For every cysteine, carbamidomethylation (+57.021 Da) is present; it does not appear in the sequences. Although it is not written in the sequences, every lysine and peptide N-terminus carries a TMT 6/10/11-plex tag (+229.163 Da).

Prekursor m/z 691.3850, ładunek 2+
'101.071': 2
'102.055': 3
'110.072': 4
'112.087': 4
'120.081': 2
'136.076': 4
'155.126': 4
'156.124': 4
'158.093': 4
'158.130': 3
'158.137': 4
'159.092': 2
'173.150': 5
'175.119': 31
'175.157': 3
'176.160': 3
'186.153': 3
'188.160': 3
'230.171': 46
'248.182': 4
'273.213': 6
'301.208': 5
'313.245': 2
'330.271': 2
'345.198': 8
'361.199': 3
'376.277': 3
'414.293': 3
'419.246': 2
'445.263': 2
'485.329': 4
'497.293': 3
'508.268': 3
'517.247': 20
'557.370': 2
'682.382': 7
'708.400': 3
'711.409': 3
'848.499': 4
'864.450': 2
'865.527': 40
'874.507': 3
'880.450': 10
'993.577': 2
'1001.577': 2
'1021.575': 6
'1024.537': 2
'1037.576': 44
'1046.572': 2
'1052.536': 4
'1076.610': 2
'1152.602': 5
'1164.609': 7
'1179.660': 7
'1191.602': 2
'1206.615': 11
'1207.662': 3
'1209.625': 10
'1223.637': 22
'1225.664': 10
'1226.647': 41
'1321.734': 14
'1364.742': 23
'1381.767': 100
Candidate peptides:
* DGDKFWR (95%)
Modified residues: only the fixed ones
Chemical formula: C58[13C]8H98N14[15N]2O16
Error: -0.1 ppm
Share of listed intensity explained: 57%
Bond coverage: 5 of 6
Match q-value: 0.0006
Protein: U6 snRNA-associated Sm-like protein LSm4 (LSM4, Q9Y4Z0)
Protein's organism: Homo sapiens
Residues the ladder does not order: G2-D3
Assigned peaks: {"y(1) +R": 175.119, "y(2) +W": 361.199, "y(3) +F": 508.268, "y(4) +K": 865.527, "y(6) +GD": 1037.576, "b(1) +D": 345.198, "b(3) +GD": 517.247, "b(4) +K": 874.507, "b(5) +F": 1021.575, "b(6) +W": 1207.662, "y(1)-NH3": 158.093, "y(4)-NH3": 848.499, "a(5)": 993.577, "a(6)": 1179.660, "parent-H2O^2": 682.382, "parent": 1381.767, "immonium R-NH3": 112.087, "immonium F": 120.081, "immonium W": 159.092, "tag ion": 230.171}

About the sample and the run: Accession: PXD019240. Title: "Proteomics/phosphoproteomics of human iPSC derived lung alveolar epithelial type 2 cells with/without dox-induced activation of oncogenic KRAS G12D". Material from Homo sapiens was analysed. Human iPSC-derived alveolar epithelial type 2 cells (iAEC2s) engineered with a doxycycline-inducible oncogenic KRAS G12D cassette were used to model the earliest events of lung adenocarcinoma initiation. Dox-exposed and vehicle-exposed cells were compared by TMT-labelled deep proteomics and phosphoproteomics; all eight samples were pooled in one TMT set, so every run holds both conditions. Conditions of this sample: strain: iPSC line with NKX2-1 GFP and SFTPC tdTomato reporters; material: iPSC-derived alveolar epithelial type 2 cells; genotype: doxycycline-inducible KRAS G12D in AAVS1; extract: whole proteome; tmt mix: doxycycline vs vehicle. Proteolysis: trypsin. Instrument | Q Exactive HF-X. The peak lists were processed by MaxQuant, which moves fragments of known charge to their 1+ m/z.